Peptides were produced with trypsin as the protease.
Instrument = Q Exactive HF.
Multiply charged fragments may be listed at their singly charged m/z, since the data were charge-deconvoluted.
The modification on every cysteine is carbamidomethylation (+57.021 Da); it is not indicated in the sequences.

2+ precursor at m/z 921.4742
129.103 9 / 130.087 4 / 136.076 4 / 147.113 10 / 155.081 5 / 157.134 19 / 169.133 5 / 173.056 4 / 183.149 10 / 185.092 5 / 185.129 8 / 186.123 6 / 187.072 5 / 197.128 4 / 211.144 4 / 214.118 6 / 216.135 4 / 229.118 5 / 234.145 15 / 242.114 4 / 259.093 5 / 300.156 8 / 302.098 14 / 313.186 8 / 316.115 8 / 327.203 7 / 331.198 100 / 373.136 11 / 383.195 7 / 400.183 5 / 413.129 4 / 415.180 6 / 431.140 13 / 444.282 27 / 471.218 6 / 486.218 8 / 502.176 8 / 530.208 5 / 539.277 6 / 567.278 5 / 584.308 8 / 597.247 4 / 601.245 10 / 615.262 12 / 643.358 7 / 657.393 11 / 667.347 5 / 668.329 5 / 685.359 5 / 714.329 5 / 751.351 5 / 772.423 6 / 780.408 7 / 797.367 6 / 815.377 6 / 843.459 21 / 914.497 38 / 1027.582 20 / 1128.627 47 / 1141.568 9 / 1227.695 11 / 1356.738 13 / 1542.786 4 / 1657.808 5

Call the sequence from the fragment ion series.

In neutral form, the 2+ precursor at m/z 921.4742 has a mass of 1840.934 Da.

y fragments, read from the C-terminus, starting with one water and one proton (19.018):
y1 147.113: +128.095 = K
y2 234.145: +87.032 = S
y3 331.198: +97.053 = P
y4 444.282: +113.084 = L/I
y6 657.393: +213.111 = a mass that would fit G + R, or N + V
y7 772.423: +115.030 = D
y8 843.459: +71.036 = A
y9 914.497: +71.038 = A
y10 1027.582: +113.085 = L/I
y11 1128.627: +101.045 = T
y12 1227.695: +99.068 = V
y13 1356.738: +129.043 = E
Delta (MH+ - last y): 485.20 = residues not identified by this step

The b-ion series, read from the N-terminus, with a start of 1.007 (one proton):
b2 185.129: +184.122 = a mass that would fit A + L/I
b3 300.156: +115.027 = possibly D
b? 486.218: +186.062 = a mass that would fit W, or A + D, or E + G
b? 615.262: +129.044 = E
b? 714.329: +99.067 = V
b? 815.377: +101.048 = T

Putting the steps together: [184.122 Da][115.027 Da][186.062 Da]EVTLAAD[213.111 Da]LPSK. This is not a full sequence. L = Leu or Ile.

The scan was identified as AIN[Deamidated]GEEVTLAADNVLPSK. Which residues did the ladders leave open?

AI weighs 184.121, for the gap of 184.122.
N[Deamidated] weighs 115.027, for the gap of 115.027.
GE weighs 186.064, for the gap of 186.062.
NV weighs 213.111, for the gap of 213.111.
The peptide's calculated mass is 1840.942 Da.

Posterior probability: 99%
Identified fragments: y1-H2O+ (129.103), y1-NH3+ (130.087), y1+ (147.113), a2+ (157.134), int(N[Deamidated]G) (173.056), int(LP-CO) (183.149), int(PS) (185.092), b2+ (185.129), int(NV-CO) (186.123), int(GE) (187.072), int(LP) (211.144), int(NV) (214.118), y2-H2O+ (216.135), int(IN[Deamidated]) (229.118), y2+ (234.145), int(EE) (259.093), b3+ (300.156), int(N[Deamidated]GE) (302.098), y3-H2O+ (313.186), int(GEE) (316.115), int(NVL) (327.203), y3+ (331.198), int(ADNV) (400.183), int(IN[Deamidated]GE) (415.180), int(N[Deamidated]GEE) (431.140), y4+ (444.282), b5+ (486.218), b6-H2O+ (597.247), b6+ (615.262), y6+ (657.393), b7+ (714.329), y7+ (772.423), b8-H2O+ (797.367), b8+ (815.377), y8+ (843.459), y9+ (914.497), y10+ (1027.582), y11+ (1128.627), y12+ (1227.695), y13+ (1356.738)